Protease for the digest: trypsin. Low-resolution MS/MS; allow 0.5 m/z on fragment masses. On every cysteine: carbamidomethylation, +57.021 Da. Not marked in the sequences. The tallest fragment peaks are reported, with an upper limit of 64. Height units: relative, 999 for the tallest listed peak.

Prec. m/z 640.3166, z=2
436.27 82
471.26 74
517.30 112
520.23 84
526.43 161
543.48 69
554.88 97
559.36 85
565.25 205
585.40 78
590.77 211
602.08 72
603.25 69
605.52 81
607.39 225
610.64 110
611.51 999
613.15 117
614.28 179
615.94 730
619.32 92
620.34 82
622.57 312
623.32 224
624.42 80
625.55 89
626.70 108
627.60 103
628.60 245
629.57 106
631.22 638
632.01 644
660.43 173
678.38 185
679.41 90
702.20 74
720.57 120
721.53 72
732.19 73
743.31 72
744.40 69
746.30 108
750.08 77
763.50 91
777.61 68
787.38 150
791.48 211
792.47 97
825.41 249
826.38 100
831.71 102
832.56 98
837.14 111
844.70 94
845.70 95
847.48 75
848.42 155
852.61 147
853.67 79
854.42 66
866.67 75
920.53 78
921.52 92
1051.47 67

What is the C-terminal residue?
K, that is, lysine.

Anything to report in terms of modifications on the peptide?
Negative.

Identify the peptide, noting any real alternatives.
EVMEMTEGILK
Estimated confidence: secure

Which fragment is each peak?
471.26 -> b4-H2O, 526.43 -> y9++, 559.36 -> y5, 631.22 -> p-H2O++, 660.43 -> y6, 791.48 -> y7, 792.47 -> y7 isotope, 920.53 -> y8, 1051.47 -> y9